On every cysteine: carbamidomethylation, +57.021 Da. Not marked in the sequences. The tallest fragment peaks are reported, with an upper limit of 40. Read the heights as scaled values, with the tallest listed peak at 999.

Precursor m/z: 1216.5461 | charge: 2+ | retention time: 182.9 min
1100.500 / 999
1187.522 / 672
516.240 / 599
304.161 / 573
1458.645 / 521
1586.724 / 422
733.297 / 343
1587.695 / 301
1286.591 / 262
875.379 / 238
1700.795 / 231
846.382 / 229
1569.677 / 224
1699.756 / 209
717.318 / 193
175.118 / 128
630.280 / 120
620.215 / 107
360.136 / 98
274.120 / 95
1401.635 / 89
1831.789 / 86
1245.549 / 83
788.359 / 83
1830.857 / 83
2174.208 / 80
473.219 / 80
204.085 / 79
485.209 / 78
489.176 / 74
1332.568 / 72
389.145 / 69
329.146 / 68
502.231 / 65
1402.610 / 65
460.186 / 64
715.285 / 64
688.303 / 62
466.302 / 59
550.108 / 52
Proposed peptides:
* LCAQEMIQGDVSPGASASNPDER, probability 99%
PTMs: only the fixed ones
Precursor error: +1.3 ppm
Bond coverage: 17 of 22
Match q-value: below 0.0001
Precursor neutral mass: 2431.078 Da
Order taken from the database: L1-C2, A3-Q4, P13-A15, P20-D21
Peak assignments: 175.118 is y1, 274.120 is b2, 304.161 is y2, 329.146 is AQE internal, 389.145 is QEM internal, 460.186 is AQEM internal, 473.219 is b4, 489.176 is CAQE internal, 502.231 is QEMI internal, 516.240 is y4, 630.280 is y5, 715.285 is b6-H2O, 717.318 is y6, 733.297 is b6, 788.359 is y7, 846.382 is b7, 875.379 is y8, 1100.500 is y11, 1187.522 is y12, 1245.549 is b11, 1286.591 is y13, 1332.568 is b12, 1401.635 is y14, 1458.645 is y15, 1569.677 is y16-NH3, 1586.724 is y16, 1699.756 is y17, 1830.857 is y18

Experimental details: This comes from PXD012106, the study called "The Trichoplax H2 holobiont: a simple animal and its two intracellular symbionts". Species: Trichoplax sp. H2. Sample conditions: material: whole animals. Peptides were produced with trypsin as the protease. Which instrument and fragmentation? Q Exactive and HCD.